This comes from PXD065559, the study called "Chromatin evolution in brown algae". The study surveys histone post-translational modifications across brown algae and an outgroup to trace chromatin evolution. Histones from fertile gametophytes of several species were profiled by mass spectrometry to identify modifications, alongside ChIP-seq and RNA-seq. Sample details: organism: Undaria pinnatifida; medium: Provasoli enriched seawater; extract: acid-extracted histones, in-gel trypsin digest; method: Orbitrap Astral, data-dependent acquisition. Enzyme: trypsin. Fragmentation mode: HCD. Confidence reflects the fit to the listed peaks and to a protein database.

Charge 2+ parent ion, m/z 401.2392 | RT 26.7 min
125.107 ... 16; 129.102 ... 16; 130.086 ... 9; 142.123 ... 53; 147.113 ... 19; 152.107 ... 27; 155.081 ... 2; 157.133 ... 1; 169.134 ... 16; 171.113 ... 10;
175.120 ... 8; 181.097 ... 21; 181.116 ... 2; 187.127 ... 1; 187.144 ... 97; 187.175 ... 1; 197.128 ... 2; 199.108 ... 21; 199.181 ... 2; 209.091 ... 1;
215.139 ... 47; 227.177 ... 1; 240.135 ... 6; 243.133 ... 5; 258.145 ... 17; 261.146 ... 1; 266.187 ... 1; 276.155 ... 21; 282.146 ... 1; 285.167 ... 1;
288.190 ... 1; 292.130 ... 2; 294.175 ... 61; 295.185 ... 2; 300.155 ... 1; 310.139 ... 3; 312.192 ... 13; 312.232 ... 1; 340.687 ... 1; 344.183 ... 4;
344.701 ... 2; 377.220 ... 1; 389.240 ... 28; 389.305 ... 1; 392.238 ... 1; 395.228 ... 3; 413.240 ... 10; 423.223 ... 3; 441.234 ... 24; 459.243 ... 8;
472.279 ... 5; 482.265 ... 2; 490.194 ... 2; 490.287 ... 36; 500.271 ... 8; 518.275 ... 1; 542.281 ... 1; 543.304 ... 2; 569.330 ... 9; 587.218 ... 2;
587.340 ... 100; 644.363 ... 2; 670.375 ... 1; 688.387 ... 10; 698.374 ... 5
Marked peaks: 147.113 is y1; 276.155 is y2; 389.240 is y3; 490.287 is y4; 587.340 is y5; 294.175 is y5^2+; 688.387 is y6; 344.701 is y6^2+; 215.139 is b2; 312.192 is b3; 413.240 is b4; 129.102 is y1-H2O; 130.086 is y1-NH3; 258.145 is y2-H2O; 472.279 is y4-H2O; 569.330 is y5-H2O; 285.167 is y5-H2O^2+; 670.375 is y6-H2O; 197.128 is b2-H2O; 395.228 is b4-H2O; 187.144 is a2; 392.238 is parent-H2O^2+; 171.113 is internal TP-CO; 181.097 is internal TP-H2O; 199.108 is internal TP; 243.133 is internal LE; 282.146 is internal TPT-H2O; 300.155 is internal TPT; 344.183 is internal TLE; 441.234 is internal PTLE
Possible peptides:
1. LTPTLEK, probability 0.99
Calculated monoisotopic mass: 800.4644 Da
Share of listed intensity explained: 76%
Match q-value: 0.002
From protein: ATP synthase CF1 subunit delta (atpD, A0A6B7II28)
Precursor neutral mass: 800.464 Da